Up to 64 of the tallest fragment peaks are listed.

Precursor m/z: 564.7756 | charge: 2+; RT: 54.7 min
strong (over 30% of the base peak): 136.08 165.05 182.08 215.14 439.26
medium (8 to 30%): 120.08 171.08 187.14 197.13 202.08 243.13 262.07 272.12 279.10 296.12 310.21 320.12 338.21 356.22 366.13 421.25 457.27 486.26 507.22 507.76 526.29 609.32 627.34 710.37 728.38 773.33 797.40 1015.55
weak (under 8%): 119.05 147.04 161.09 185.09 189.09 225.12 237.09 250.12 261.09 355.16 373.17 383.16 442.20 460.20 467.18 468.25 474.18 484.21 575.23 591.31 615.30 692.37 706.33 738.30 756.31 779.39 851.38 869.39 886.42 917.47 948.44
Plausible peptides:
- EIITSTTSNY - confident
Mods: none
Monoisotopic mass: 1127.5346 Da
Precursor mass error: +1.8 ppm
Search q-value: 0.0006
From protein: Pre-mRNA-processing-splicing factor 8 (PRPF8, Q6P2Q9)
Protein positions: 2053-2062
Protein's organism: Homo sapiens
Fragment assignments: 136.08 imm Y; 161.09 internal TS-CO; 171.08 internal TS-H2O; 182.08 y1; 189.09 internal TS; 202.08 internal SN; 215.14 a2; 225.12 b2-H2O; 243.13 b2; 279.10 y2-NH3; 296.12 y2; 338.21 b3-H2O; 356.22 b3; 366.13 y3-NH3; 383.16 y3; 439.26 b4-H2O; 457.27 b4; 467.18 y4-NH3; 484.21 y4; 526.29 b5-H2O; 627.34 b6-H2O; 728.38 b7-H2O; 756.31 y7-NH3; 773.33 y7; 869.39 y8-NH3; 886.42 y8

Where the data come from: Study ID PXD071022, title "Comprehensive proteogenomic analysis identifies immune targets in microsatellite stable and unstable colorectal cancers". Sample from Homo sapiens. Sample conditions: material: primary tumor tissue (colon); clinical group: colorectal adenocarcinoma; extract: HLA class I peptides (W6/32 immunoprecipitation). The peptides were not produced by a protease digestion step. Instrument for these spectra: Orbitrap Ascend.